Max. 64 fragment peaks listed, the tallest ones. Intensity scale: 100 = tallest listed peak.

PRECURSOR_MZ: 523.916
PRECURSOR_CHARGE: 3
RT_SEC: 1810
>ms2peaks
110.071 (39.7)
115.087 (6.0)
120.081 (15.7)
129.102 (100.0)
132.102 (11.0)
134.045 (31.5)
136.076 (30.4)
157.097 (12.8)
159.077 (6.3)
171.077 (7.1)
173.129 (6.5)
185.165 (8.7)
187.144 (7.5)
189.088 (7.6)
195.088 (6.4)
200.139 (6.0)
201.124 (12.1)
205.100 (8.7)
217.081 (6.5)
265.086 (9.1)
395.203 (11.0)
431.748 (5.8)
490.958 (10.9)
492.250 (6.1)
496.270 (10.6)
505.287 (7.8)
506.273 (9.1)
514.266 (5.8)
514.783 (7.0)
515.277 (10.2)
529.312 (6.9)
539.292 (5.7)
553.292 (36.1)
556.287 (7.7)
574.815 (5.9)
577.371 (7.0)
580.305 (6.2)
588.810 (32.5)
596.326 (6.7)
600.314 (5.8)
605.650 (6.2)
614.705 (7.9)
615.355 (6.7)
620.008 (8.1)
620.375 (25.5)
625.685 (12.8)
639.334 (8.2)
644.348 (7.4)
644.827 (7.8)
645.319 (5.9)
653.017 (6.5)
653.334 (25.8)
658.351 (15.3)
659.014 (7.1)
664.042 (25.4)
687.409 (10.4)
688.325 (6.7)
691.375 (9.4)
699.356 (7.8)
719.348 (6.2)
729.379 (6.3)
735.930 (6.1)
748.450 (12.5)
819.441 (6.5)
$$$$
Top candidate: VLERLHNENAEMD
Est. probability: 0.99
Modified residues: none; Backbone bonds with an ion: 7 of 12; From protein: Ubiquitin-conjugating enzyme E2 Z (UBE2Z, Q9H832); Organism: Homo sapiens; Precursor neutral mass: 1568.726 Da; Residues the ladder does not order: V1-H6
Identified fragments:
134.045 → y1
265.086 → y2
748.450 → b6
431.748 → b7++
496.270 → b8++
553.292 → b9++
588.810 → b10++
653.334 → b11++
185.165 → a2
110.071 → imm(H)

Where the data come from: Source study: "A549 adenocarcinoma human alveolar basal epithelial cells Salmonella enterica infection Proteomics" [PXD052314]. Species in the dataset: Escherichia coli and Homo sapiens. Recorded for this sample: strain: A549; material: cells. Protease digestion: not performed. Instrument: Orbitrap Exploris 480, HCD.